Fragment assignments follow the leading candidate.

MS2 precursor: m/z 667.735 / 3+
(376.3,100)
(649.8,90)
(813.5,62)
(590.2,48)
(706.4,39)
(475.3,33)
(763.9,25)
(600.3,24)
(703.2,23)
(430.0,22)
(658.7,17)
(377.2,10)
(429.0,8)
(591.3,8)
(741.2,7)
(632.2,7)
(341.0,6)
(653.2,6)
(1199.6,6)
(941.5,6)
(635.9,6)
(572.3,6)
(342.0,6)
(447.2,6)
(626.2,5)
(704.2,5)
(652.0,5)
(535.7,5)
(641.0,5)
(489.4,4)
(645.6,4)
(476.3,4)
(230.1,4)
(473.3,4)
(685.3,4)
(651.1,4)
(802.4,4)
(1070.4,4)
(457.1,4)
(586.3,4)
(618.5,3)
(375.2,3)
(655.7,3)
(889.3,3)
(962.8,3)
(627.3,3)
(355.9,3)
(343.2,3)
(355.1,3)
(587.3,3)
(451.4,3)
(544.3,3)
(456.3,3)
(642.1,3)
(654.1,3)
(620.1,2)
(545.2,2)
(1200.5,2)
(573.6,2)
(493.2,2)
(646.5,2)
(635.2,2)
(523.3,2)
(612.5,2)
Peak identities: 376.3: y1, 649.8: b10²⁺, 813.5: b13²⁺, 590.2: y3, 706.4: b11²⁺, 475.3: y2, 763.9: b12²⁺, 600.3: b9²⁺, 703.2: y4, 377.2: y1 M+1, 1199.6: b9, 941.5: b7, 572.3: y3-H2O, 626.2: b4, 704.2: y4 M+1, 476.3: y2 M+1, 685.3: y4-H2O, 802.4: y5, 1070.4: b8, 343.2: b1, 456.3: b2, 1200.5: b9 M+1
Top hit: [+229.1629]-ILGLDSLEEVLDVK[+229.1629] (high)
PTMs: a TMT 6/10/11-plex tag on the N-terminus and a TMT 6/10/11-plex tag on K14; Elemental formula: C85[13C]8H159N17[15N]2O28; Matched intensity: 72%; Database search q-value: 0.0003; Protein match: DEP domain-containing protein 1B (DEPDC1B, Q8WUY9); Residues whose order the peaks leave open: G3-L4, D5-L7

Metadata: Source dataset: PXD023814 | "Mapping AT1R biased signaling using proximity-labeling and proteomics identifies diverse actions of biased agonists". The specimen is from Homo sapiens. Experimental condition: material: cells (streptavidin-enriched proximity-labeled proteins); genotype: doxycycline-inducible AT1R-APEX overexpression; extract: biotin-streptavidin enrichment; method: TMT multiplexed labeling, Orbitrap. Proteolysis was carried out with trypsin. Ion dissociation was performed by CID. Fragment masses are of low resolution, good to about 0.5 m/z.